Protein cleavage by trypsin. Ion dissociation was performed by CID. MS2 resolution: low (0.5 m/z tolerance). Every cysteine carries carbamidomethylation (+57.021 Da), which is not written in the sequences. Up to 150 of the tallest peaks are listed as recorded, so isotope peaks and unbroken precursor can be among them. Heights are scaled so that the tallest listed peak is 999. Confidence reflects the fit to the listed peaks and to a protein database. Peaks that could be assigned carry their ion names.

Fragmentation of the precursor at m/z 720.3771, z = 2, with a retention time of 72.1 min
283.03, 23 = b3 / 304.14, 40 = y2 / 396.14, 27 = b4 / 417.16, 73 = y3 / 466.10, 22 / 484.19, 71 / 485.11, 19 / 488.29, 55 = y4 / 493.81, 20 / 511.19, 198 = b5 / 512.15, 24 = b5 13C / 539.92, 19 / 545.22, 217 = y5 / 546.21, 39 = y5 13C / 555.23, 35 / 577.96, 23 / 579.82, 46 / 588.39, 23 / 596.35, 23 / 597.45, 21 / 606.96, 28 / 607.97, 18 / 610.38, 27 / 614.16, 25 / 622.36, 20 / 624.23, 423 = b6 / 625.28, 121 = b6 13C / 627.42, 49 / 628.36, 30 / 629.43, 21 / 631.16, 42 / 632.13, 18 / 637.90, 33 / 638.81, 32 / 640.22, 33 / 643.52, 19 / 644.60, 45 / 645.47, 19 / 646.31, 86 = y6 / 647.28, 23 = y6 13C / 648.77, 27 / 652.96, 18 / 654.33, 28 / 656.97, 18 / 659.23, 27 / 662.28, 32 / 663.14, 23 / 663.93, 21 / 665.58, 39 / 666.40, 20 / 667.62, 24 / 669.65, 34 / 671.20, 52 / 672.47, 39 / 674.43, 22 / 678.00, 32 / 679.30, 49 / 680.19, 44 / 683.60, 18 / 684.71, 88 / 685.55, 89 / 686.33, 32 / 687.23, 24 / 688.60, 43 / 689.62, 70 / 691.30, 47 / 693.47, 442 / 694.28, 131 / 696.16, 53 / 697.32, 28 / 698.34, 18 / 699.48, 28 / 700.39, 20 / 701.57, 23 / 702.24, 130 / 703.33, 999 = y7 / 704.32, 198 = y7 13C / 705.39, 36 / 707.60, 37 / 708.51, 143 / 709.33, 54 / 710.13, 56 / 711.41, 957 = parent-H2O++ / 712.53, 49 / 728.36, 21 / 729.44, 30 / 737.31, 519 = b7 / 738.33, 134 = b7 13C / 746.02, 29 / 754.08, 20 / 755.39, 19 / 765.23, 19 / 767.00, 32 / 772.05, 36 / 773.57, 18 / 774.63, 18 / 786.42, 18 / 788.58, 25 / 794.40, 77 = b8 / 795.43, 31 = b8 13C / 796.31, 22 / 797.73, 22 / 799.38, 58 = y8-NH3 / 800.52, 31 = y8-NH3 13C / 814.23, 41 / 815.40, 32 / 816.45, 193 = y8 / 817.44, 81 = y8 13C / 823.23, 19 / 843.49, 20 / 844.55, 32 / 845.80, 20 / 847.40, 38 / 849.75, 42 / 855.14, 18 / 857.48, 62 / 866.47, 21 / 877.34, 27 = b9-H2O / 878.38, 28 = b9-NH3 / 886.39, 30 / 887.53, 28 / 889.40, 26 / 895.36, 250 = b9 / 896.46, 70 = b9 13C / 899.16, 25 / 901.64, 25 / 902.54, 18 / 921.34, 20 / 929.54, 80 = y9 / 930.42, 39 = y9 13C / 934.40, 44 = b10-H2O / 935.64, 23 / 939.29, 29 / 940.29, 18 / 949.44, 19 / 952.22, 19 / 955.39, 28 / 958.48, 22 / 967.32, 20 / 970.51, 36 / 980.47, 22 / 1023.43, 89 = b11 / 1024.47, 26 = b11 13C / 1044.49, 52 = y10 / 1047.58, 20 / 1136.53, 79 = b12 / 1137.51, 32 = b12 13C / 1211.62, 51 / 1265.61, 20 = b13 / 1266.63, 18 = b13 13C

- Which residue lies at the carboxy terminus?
  That is arginine (R).

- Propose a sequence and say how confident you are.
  {"[-17.0265]-QGNLDLIGTGALER": "very strong"}

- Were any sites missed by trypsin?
  No.

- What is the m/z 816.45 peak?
  m/z 816.45 represents y8, namely the last 8 residues (IGTGALER), charge 1+.